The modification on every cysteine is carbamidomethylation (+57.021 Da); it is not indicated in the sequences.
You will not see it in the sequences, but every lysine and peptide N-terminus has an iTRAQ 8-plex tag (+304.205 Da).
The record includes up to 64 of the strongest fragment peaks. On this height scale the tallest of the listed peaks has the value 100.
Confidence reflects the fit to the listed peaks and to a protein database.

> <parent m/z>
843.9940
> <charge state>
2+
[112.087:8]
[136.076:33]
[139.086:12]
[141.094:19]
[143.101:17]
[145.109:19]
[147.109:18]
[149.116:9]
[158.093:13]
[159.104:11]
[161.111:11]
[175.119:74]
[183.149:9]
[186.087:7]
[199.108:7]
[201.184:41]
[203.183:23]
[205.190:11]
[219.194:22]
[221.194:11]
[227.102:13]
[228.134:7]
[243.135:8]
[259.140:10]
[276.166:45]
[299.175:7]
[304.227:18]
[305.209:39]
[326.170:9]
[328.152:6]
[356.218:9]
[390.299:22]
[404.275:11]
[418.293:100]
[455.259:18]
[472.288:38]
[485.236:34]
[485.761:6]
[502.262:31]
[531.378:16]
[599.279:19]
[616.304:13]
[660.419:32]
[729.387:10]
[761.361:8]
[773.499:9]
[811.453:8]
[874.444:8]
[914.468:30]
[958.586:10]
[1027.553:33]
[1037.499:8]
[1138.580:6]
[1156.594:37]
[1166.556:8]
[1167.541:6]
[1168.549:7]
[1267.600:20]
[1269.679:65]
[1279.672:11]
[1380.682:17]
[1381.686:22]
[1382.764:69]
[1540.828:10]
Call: IIEIANINPETR
Confidence in the match: secure, 99%
Modified residues: only the fixed ones | Chemical formula: C67[13C]7H127N20[15N]O23 | Calculated mass: 1685.9619 Da | Mass error: +6.8 ppm | Share of listed intensity explained: 52% | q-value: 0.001 | From protein: Small ribosomal subunit protein uS13c (rps13, A0T0J8) | Position in protein: 33-44 | Organism: Phaeodactylum tricornutum
Identified fragments: y(1) at 175.12, y(2) at 276.17, y(4) at 502.26, y(5) at 616.30, y(6) at 729.39, y(8) at 914.47, y(9) at 1027.55, y(10) at 1156.59, y(11) at 1269.68, b(1) at 418.29, b(2) at 531.38, b(3) at 660.42, b(4) at 773.50, b(6) at 958.59, y(1)-NH3 at 158.09, y(2)-NH3 at 259.14, y(4)-NH3 at 485.24, y(5)-NH3 at 599.28, y(10)-H2O at 1138.58, a(1) at 390.30, int. AN at 186.09, int. PE-CO at 199.11, int. PE at 227.10, int. NI at 228.13, int. IE at 243.14, int. PET at 328.15, int. IEI at 356.22, imm(R-NH3) at 112.09

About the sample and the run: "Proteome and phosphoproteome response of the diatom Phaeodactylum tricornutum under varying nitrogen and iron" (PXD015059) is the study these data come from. Organism(s): Phaeodactylum tricornutum. Sample details: material: cells. Proteins were subjected to digestion with trypsin. The instrument in this experiment was LTQ Orbitrap Velos.